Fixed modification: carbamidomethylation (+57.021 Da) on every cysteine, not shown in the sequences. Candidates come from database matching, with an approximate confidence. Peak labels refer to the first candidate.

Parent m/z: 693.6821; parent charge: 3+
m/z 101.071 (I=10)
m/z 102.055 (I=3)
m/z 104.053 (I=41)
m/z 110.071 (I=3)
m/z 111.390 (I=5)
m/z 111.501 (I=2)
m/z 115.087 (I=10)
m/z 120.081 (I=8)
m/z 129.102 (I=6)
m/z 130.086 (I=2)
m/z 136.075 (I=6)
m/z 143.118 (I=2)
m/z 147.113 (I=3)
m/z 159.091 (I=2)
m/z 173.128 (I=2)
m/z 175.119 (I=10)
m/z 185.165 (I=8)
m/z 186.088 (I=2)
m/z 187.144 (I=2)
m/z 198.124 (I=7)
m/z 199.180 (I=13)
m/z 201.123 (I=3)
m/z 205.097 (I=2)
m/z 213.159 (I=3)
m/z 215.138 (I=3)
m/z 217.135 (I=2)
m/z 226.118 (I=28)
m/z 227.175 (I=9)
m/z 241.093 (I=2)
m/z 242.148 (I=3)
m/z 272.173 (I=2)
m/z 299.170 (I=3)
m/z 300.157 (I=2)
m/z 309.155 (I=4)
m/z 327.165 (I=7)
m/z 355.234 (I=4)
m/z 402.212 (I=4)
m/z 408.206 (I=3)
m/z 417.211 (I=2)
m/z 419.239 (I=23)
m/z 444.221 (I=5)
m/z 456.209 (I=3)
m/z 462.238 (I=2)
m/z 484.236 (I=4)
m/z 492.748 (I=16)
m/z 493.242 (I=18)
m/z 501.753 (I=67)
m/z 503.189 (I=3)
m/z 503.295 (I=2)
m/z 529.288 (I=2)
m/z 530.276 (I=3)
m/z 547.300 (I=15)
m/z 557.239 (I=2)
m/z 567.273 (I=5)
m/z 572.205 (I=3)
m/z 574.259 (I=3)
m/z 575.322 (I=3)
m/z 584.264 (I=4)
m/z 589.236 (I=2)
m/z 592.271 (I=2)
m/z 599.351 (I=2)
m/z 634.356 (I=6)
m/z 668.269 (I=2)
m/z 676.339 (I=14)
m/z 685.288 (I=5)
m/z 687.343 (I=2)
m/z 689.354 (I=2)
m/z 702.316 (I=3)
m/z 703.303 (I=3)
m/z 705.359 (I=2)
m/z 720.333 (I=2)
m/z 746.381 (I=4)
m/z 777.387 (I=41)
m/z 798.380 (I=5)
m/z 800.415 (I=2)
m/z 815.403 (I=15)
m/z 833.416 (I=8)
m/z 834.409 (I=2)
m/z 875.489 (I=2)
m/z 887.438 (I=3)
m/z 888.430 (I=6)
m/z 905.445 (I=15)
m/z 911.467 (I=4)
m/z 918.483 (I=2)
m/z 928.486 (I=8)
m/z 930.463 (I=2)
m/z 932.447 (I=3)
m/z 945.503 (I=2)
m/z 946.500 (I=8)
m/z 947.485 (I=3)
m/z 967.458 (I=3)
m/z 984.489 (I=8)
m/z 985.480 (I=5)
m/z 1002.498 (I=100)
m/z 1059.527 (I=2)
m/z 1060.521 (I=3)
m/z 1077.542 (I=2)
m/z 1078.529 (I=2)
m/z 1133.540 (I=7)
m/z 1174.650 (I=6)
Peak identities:
* 175.119 = y1
* 419.239 = y3
* 547.300 = y4
* 676.339 = y5
* 777.387 = y6
* 905.445 = y7
* 1002.498 = y8
* 501.753 = y8^2+
* 1133.540 = y9
* 567.273 = y9^2+
* 227.175 = b2
* 355.234 = b3
* 575.322 = b5
* 689.354 = b6
* 746.381 = b7
* 833.416 = b8
* 946.500 = b9
* 1077.542 = b10
* 402.212 = y3-NH3
* 529.288 = y4-H2O
* 530.276 = y4-NH3
* 887.438 = y7-H2O
* 444.221 = y7-H2O^2+
* 984.489 = y8-H2O
* 985.480 = y8-NH3
* 492.748 = y8-H2O^2+
* 493.242 = y8-NH3^2+
* 815.403 = b8-H2O
* 928.486 = b9-H2O
* 1059.527 = b10-H2O
* 1060.521 = b10-NH3
* 199.180 = a2
* 173.128 = internal-SL-CO
* 186.088 = internal-QG
* 198.124 = internal-PQ-CO
* 201.123 = internal-SL
* 226.118 = internal-PQ
* 242.148 = internal-LQ
* 299.170 = internal-LQG
* 309.155 = internal-PQT-H2O
* 327.165 = internal-PQT
* 456.209 = internal-PQTE
* 462.238 = internal-LQGY
* 584.264 = internal-PQTEQ
* 101.071 = imm(Q)
* 102.055 = imm(E)
* 104.053 = imm(M)
* 120.081 = imm(F)
* 136.075 = imm(Y)
Putative peptide: ILQGYNGSLMPQTEQPFR, firm, 99%
Chemical formula: C92H143N25O28S; Bonds covered: 14 of 17; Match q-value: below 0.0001; From protein: RRM domain-containing protein (AXG93_3340s1120, A0A176VUG4); Residues: 107-124; Measured neutral mass: 2078.024 Da

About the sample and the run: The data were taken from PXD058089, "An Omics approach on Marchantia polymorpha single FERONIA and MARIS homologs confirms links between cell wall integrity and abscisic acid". The specimen is from Marchantia polymorpha. The sample: run type: fraction series; material: thallus with rhizoids; pooled conditions: Tak-1, Tak-2, Mpfer-1, Mpmri-1; extract: strong cation exchange fractionation; fraction: SCX fraction 8. The digest was prepared with trypsin. The instrument was Q Exactive Plus, and the fragmentation method was HCD.